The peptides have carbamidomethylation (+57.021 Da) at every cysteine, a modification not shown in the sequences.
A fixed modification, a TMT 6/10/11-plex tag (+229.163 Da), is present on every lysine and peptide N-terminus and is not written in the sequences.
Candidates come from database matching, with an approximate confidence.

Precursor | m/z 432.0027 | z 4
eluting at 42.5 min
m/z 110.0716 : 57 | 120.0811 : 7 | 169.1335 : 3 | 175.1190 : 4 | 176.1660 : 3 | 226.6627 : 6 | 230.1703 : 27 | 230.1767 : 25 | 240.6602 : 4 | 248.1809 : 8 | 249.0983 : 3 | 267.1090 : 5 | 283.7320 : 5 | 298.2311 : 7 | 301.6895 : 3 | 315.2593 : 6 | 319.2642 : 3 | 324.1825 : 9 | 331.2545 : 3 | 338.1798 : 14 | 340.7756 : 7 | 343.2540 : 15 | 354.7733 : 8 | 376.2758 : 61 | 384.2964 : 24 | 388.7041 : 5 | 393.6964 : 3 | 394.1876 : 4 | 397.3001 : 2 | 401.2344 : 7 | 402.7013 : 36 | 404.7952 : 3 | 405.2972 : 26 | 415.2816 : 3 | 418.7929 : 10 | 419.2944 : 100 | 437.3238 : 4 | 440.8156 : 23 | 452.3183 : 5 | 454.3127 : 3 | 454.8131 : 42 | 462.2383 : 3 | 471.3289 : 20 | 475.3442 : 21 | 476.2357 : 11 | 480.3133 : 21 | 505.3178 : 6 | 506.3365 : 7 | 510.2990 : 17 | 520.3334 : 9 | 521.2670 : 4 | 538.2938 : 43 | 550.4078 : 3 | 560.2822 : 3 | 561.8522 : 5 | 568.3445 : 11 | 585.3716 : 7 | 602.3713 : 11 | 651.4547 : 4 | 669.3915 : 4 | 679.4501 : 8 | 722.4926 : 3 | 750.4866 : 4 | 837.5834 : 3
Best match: GNHHEFVSLVK
Est. probability: 99%
Chemical formula: C73[13C]8H127N19[15N]2O20
Theoretical neutral mass: 1723.9775 Da
Backbone bonds with an ion: 7 of 10
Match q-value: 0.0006
From protein: Vacuolar protein sorting-associated protein 26B (VPS26B, Q4G0F5)
Position in protein: 81-91
Observed mass: 1723.982 Da
Residues the ladder does not order: G1-N2, V7-L9
Peak identities:
m/z 110.0716 : 57 imm. H | 120.0811 : 7 imm. F | 169.1335 : 3 ? | 175.1190 : 4 ? | 176.1660 : 3 ? | 226.6627 : 6 ? | 230.1703 : 27 whole tag | 230.1767 : 25 ? | 240.6602 : 4 ? | 248.1809 : 8 ? | 249.0983 : 3 ? | 267.1090 : 5 ? | 283.7320 : 5 ? | 298.2311 : 7 ? | 301.6895 : 3 ? | 315.2593 : 6 ? | 319.2642 : 3 ? | 324.1825 : 9 ? | 331.2545 : 3 ? | 338.1798 : 14 b(4)++ | 340.7756 : 7 ? | 343.2540 : 15 ? | 354.7733 : 8 ? | 376.2758 : 61 y(1) | 384.2964 : 24 ? | 388.7041 : 5 ? | 393.6964 : 3 b(5)-H2O++ | 394.1876 : 4 b(5)-NH3++ | 397.3001 : 2 ? | 401.2344 : 7 b(2) | 402.7013 : 36 b(5)++ | 404.7952 : 3 ? | 405.2972 : 26 ? | 415.2816 : 3 ? | 418.7929 : 10 ? | 419.2944 : 100 ? | 437.3238 : 4 ? | 440.8156 : 23 ? | 452.3183 : 5 ? | 454.3127 : 3 ? | 454.8131 : 42 ? | 462.2383 : 3 ? | 471.3289 : 20 ? | 475.3442 : 21 y(2) | 476.2357 : 11 b(6)++ | 480.3133 : 21 ? | 505.3178 : 6 ? | 506.3365 : 7 ? | 510.2990 : 17 a(3) | 520.3334 : 9 ? | 521.2670 : 4 b(3)-NH3 | 538.2938 : 43 b(3) | 550.4078 : 3 ? | 560.2822 : 3 b(8)-H2O++ | 561.8522 : 5 ? | 568.3445 : 11 ? | 585.3716 : 7 ? | 602.3713 : 11 ? | 651.4547 : 4 ? | 669.3915 : 4 ? | 679.4501 : 8 ? | 722.4926 : 3 ? | 750.4866 : 4 ? | 837.5834 : 3 ?

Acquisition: Source organism: Homo sapiens. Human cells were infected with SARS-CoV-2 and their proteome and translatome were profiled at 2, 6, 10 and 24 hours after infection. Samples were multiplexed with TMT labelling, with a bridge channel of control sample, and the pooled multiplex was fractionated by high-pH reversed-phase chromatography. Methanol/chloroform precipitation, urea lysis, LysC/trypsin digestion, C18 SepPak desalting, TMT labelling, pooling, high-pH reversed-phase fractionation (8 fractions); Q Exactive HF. Recorded for this sample: run type: fraction series; material: cells; fraction: 6. Enzyme used for proteolysis: trypsin. Instrument: Q Exactive HF (fragmentation by HCD).